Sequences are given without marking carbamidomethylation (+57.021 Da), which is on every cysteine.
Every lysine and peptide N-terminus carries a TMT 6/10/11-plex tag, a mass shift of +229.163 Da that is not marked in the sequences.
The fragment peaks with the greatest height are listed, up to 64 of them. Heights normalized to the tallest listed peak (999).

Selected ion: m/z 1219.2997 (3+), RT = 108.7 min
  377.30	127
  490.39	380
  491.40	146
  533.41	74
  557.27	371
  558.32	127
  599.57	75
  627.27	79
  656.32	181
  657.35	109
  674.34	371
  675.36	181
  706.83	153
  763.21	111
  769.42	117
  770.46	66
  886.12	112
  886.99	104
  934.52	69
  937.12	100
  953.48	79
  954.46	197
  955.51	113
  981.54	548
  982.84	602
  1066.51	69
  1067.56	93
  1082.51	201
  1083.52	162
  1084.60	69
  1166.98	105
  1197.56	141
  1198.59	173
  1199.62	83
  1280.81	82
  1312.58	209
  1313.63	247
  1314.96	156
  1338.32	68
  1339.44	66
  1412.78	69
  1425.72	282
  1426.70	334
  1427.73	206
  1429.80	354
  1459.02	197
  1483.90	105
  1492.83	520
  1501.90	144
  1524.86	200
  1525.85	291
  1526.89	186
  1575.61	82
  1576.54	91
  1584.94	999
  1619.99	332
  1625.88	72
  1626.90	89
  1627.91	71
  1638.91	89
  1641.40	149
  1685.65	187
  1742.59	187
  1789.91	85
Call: FLPSPPLPSDMLTYTELVLDDQGQLVHMNR
How sure: 99%
Close rivals: none
PTMs: only the fixed ones
Molecular formula: C161[13C]4H260N39[15N]O49S2
Calculated mass: 3654.8629 Da
Precursor mass error: +3.9 ppm
Backbone bonds with an ion: 15 of 29
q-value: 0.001
Protein match: Acetyl-CoA carboxylase 1 (ACACA, Q13085)
Organism: Homo sapiens
Observed mass: 3654.877 Da
Cleavage: one end was not made by the enzyme
Residues the ladder does not order: P3-S4, P5-L7, P8-L12, T15-V18, G23-Q24, H27-R30
Identified fragments: b1 = 377.30 | b2 = 490.39 | b2 isotope = 491.40 | y4 = 557.27 | y4 isotope = 558.32 | y10^2 = 599.57 | y5 = 656.32 | b4 = 674.34 | b4 isotope = 675.36 | y13^2 or b12^2 = 763.21 | y6 = 769.42 | y6 isotope = 770.46 | y16^2 = 934.52 | y8 = 954.46 | y8 isotope = 955.51 | b7 = 981.54 | y9 = 1082.51 | y9 isotope = 1083.52 | y10 = 1197.56 | b10 or y22-H2O^2 = 1280.81 | y11 = 1312.58 | y23^2 = 1338.32 | y12 = 1425.72 | b12 = 1524.86 | b13 = 1625.88 | b13 isotope = 1626.90

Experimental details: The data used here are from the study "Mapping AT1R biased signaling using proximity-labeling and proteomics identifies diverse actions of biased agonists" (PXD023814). The sample under study is from Homo sapiens. Sample conditions: material: cells (streptavidin-enriched proximity-labeled proteins); genotype: doxycycline-inducible AT1R-APEX overexpression; extract: biotin-streptavidin enrichment; method: TMT multiplexed labeling, Orbitrap. Proteolysis was carried out with trypsin. Peptide fragmentation: CID. Fragment masses are of low resolution, good to about 0.5 m/z.